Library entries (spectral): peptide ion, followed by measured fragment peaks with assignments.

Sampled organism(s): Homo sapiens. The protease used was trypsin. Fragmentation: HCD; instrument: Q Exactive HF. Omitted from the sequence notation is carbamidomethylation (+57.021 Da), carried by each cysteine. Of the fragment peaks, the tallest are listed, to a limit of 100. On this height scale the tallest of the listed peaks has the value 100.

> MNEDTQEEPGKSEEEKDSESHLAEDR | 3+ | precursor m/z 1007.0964
1424.091(5); 1323.072(5) (y23²⁺); 1265.543(13) (b22²⁺); 1216.522(7); 1215.052(6) (y21²⁺)
1206.514(10) (y21-NH3²⁺); 1159.486(12); 1158.503(20) (y10); 1151.007(21) (y20²⁺); 1142.501(7) (y20-NH3²⁺)
1142.016(6) (y20-H2O²⁺); 1086.485(15) (y19²⁺); 1078.935(5); 1077.468(13) (y19-H2O²⁺); 1043.472(19) (y9)
1021.965(100) (y18²⁺); 1012.958(10) (y18-H2O²⁺); 1001.425(33) (precursor-NH3³⁺); 1001.085(14) (precursor-H2O³⁺); 995.739(7)
991.470(46); 990.468(27); 989.444(15); 977.338(8) (b8); 973.932(5)
973.449(10) (y17²⁺); 967.748(5); 967.065(5); 963.742(10); 963.390(8)
960.326(6) (b8-NH3); 958.411(11); 925.401(7) (y24³⁺); 919.726(5); 919.413(6)
885.421(5); 883.045(7); 881.890(6); 880.875(10) (y15²⁺); 848.309(5) (b7)
844.364(11); 844.051(8); 837.374(5) (y14²⁺); 827.400(15) (y7); 767.363(4)
757.327(9); 740.363(13) (y6); 720.272(6); 719.274(5) (b6); 708.325(6) (y12²⁺)
702.250(5) (b6-NH3); 643.798(7) (y11²⁺); 603.307(10) (y5); 591.209(10) (b5); 579.756(4) (y10²⁺)
574.189(4) (b5-NH3); 538.290(5); 522.243(4) (y9²⁺); 490.227(14) (y4); 490.157(17) (b4)
419.184(6) (y3); 375.130(9) (b3); 359.119(5) (NED internal); 358.106(5) (b3-NH3); 303.263(11)
290.146(24) (y2); 283.177(6) (PGK internal); 246.090(29) (b2); 244.093(9) (NE internal); 237.940(4)
230.112(5) (TQ internal); 229.065(7) (b2-NH3); 204.086(8); 201.069(6); 175.119(46) (y1)
129.103(10); 126.055(5); 124.622(4); 113.604(3); 113.549(6)
112.062(14); 112.052(6); 112.008(5); 111.971(8); 111.951(6)
111.941(12); 111.934(10); 108.283(4); 104.054(18) (immonium M)
Certainty: near certain

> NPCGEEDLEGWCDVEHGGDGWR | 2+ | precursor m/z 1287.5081
2203.885(9); 2202.846(7); 2156.762(7); 2017.811(5); 2016.782(5)
1927.717(8) (b16); 1888.759(8); 1887.778(10) (y16); 1790.625(4); 1772.750(26) (y15)
1661.613(4) (b14); 1659.663(24) (y14); 1641.634(6) (y14-H2O); 1562.517(4); 1530.618(56) (y13)
1513.597(4) (y13-NH3); 1473.579(13) (y12); 1278.995(49) (precursor-NH3²⁺); 1278.494(22) (precursor-H2O²⁺); 1270.964(5)
1270.487(15); 1269.982(8); 1269.493(4) (b11-H2O); 1249.474(4); 1242.464(4)
1230.489(35) (y21²⁺); 1221.472(8) (y21-H2O²⁺); 1181.961(23) (y20²⁺); 1173.445(13) (y20-NH3²⁺); 1172.955(5) (y20-H2O²⁺)
1127.488(21) (y10); 1101.944(18) (y19²⁺); 1101.408(7) (b10); 1044.394(22) (b9); 1027.359(10) (b9-NH3)
1026.375(5) (b9-H2O); 1012.457(46) (y9); 1008.909(6) (y17²⁺); 944.382(5) (y16²⁺); 930.344(8)
915.350(16) (b8); 913.390(45) (y8); 898.324(7) (b8-NH3); 897.336(4) (b8-H2O); 895.368(4) (y8-H2O)
887.360(7) (a8); 886.873(4) (y15²⁺); 830.333(4) (y14²⁺); 802.267(27) (b7); 801.302(4)
785.374(10); 785.218(5); 784.352(56) (y7); 773.317(4); 765.812(4) (y13²⁺)
693.260(4); 688.224(18) (PCGEED internal); 687.240(12) (b6); 670.215(7) (b6-NH3); 647.290(69) (y6)
636.251(4); 590.267(13) (y5); 573.196(9) (PCGEE internal); 563.283(8); 558.198(14) (b5)
541.176(9) (b5-NH3); 537.181(6); 533.248(9) (y4); 444.155(12) (PCGE internal); 429.153(5) (b4)
418.219(100) (y3); 412.129(4) (b4-NH3); 408.141(4); 372.133(14) (b3); 366.140(7)
361.198(5) (y2); 355.108(11) (b3-NH3); 354.124(15) (b3-H2O); 347.101(6) (CGE internal); 303.259(4)
279.098(4); 274.092(8); 263.113(13); 259.094(11) (EE internal); 258.090(5) (PC internal)
246.088(8); 241.082(4) (EE-H2O internal); 212.102(10) (b2); 204.087(31); 186.076(8)
184.108(11) (a2); 175.119(31) (y1); 168.065(13); 163.060(10); 145.050(5)
143.108(6); 143.052(6); 138.055(23); 133.043(14) (immonium C(cam)); 126.055(10)
Certainty: near certain

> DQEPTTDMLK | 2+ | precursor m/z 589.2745
934.453(23) (y8); 916.446(16) (y8-H2O); 903.455(4); 805.412(87) (y7); 794.423(4)
787.387(4); 775.412(7); 763.378(4); 708.355(10) (y6); 693.378(4)
677.325(4); 676.347(10); 659.308(8) (PTTDML internal); 650.314(6); 633.290(3)
631.301(4); 607.316(9) (y5); 579.284(9); 572.243(8); 571.262(17)
566.213(3); 563.257(7); 559.261(7); 548.248(7); 546.216(10)
526.216(8); 515.273(3); 511.241(9); 506.264(8) (y4); 470.218(5)
455.102(4); 415.180(10) (PTTD internal); 405.184(4); 403.205(10) (y7²⁺); 403.136(5)
391.237(10) (y3); 381.209(5); 373.135(14) (b3); 356.108(11) (b3-NH3); 355.121(4) (b3-H2O)
328.110(5); 326.167(4); 310.172(5); 310.100(4); 303.288(4)
296.088(9); 272.168(4); 268.090(5); 260.197(6) (y2); 258.105(5)
248.158(5); 244.093(100) (b2); 243.134(6); 241.082(9); 232.140(36)
229.116(4); 227.066(29) (b2-NH3); 226.118(7); 226.082(18) (b2-H2O); 216.098(16) (a2)
215.138(15); 213.160(6); 210.024(21); 209.055(8); 204.132(4)
204.096(5); 202.080(4); 201.123(12); 201.088(6); 199.142(4)
199.105(4); 199.069(5); 197.127(5); 187.071(6); 185.165(16)
184.072(6); 183.113(6); 181.095(4); 181.059(5); 175.119(20)
173.092(9); 171.149(9); 171.111(4); 158.091(4); 157.132(4)
157.096(4); 155.081(6); 147.113(27) (y1); 143.117(4); 136.076(30)
133.061(100); 133.042(5); 130.086(13) (y1-NH3); 129.102(32) (y1-H2O); 129.066(13)
120.081(11); 115.049(5); 110.072(11); 102.055(14) (immonium E); 101.071(7) (immonium Q)
Certainty: near certain

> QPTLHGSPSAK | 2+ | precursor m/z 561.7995
1022.446(11); 935.414(47); 848.378(18); 837.448(4); 746.260(7)
733.355(100); 715.336(6); 709.346(6); 704.334(7) (b7-NH3); 683.346(8) (y7)
660.267(3); 636.300(7); 594.769(4); 587.251(7); 580.307(5)
554.260(6); 553.289(33) (precursor-NH3²⁺); 552.795(24) (precursor-H2O²⁺); 546.293(11) (y6); 545.273(22)
544.764(4); 544.367(6); 544.272(5); 535.257(11); 534.265(5)
531.229(3); 527.263(4); 512.733(11); 505.249(9); 458.202(7)
448.258(7); 443.236(10); 419.228(4); 402.233(6) (y4); 398.246(5)
397.243(4); 391.145(5); 375.223(5); 373.134(5); 367.181(28)
362.202(18); 361.197(9); 359.138(6); 355.125(4); 347.228(10)
345.174(5); 342.177(6) (y7²⁺); 341.129(4); 317.153(6); 316.148(5)
305.182(9) (y3); 303.280(4); 302.171(4); 301.186(21); 290.098(5)
284.160(14); 276.154(5); 272.171(37); 272.087(6); 266.150(5)
260.197(8); 258.144(7); 258.108(9); 251.103(5); 246.181(6)
244.165(15); 240.135(3); 240.097(4); 226.155(4); 226.118(3) (b2)
218.149(5) (y2); 217.038(8); 215.138(4); 208.108(6) (b2-H2O); 204.134(10)
203.066(5); 189.087(51); 187.108(3); 175.119(18); 175.071(9)
173.128(5); 173.055(4); 171.113(3); 171.076(17); 161.092(71)
158.092(5); 157.061(8); 147.113(43) (y1); 147.076(6); 145.060(7)
143.082(20); 136.076(5); 130.086(23) (y1-NH3); 129.102(54) (y1-H2O); 129.066(3)
116.071(21); 115.087(3); 110.072(11) (immonium H); 102.055(4); 101.071(7) (a1)
Certainty: near certain